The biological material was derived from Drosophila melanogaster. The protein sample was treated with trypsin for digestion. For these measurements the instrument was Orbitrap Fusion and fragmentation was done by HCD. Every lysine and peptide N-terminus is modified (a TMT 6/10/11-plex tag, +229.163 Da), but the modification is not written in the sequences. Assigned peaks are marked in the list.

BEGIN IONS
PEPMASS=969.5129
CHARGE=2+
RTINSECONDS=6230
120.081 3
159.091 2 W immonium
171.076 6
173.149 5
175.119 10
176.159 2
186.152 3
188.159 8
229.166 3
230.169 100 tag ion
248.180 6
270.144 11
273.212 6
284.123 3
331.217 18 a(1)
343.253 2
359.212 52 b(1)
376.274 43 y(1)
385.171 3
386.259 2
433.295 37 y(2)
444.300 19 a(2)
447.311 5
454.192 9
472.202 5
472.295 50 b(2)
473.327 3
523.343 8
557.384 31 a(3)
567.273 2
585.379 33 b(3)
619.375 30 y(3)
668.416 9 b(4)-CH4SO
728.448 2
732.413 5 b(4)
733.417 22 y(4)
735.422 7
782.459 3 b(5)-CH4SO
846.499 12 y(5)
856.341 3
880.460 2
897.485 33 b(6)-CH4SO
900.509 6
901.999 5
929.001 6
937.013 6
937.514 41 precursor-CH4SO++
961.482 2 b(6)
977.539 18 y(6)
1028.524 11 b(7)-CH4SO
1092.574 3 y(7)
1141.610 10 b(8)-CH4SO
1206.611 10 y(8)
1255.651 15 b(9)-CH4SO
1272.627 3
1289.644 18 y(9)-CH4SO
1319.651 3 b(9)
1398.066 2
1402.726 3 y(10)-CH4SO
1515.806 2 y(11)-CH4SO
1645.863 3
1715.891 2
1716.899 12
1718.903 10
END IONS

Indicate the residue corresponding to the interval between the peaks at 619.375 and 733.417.
The spacing of 114.042 matches asparagine (N), whose residue mass is 114.043.

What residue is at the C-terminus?
K = lysine.

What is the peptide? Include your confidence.
ELIM[Oxidation]NDMLNWGK - 99%

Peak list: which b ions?
b1, b2, b3, b4, b6 and b9.

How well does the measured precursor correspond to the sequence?
Taking 969.5151 as the calculated m/z, the error equals -2.3 ppm.

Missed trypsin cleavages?
The peptide contains none.